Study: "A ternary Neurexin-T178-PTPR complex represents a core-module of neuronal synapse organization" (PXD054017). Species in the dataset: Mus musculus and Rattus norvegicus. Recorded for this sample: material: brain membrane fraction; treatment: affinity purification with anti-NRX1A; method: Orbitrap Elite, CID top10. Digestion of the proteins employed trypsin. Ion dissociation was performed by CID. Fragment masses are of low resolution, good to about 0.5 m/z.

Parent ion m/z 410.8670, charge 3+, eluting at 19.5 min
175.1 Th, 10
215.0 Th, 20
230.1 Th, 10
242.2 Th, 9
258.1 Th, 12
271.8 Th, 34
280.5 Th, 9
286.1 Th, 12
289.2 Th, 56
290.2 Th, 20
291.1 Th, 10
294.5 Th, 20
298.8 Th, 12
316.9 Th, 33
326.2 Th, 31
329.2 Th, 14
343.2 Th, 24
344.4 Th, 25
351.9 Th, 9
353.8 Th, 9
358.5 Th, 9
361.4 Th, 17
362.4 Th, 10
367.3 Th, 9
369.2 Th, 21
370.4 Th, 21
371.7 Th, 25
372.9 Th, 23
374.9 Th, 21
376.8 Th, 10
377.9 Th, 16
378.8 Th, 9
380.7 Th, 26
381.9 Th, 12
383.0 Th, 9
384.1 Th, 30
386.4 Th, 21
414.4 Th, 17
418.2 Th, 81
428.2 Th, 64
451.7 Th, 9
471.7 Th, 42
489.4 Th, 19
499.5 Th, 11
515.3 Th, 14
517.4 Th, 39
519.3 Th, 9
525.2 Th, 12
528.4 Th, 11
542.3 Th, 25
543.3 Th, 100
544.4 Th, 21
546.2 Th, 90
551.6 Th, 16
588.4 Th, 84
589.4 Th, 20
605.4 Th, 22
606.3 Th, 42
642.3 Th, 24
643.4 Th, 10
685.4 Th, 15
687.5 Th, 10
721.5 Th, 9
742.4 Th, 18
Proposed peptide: KAEVPC[Carbamidomethyl]GAEGGR
Match probability: 0.99
Runners-up: none found
Monoisotopic mass: 1229.5823 Da
Mass error: -2.5 ppm
Bonds covered: 8 of 11
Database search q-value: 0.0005
Source protein: Coiled-coil domain-containing protein 177 (Ccdc177, Q3UHB8)
Taxon: Mus musculus
Observed mass: 1229.579 Da
Residues whose order the peaks leave open: K1-E3
Marked peaks: y1 (175.1) | y3 (289.2) | b3 (329.2) | b6^2 (343.2) | y7^2 (353.8) | b7^2 (371.7) | y4 (418.2) | b4 (428.2) | y9^2 (451.7) | b9^2 (471.7) | y5 (489.4) | b5 (525.2) | y6 (546.2) | b6 (685.4) | b7 (742.4)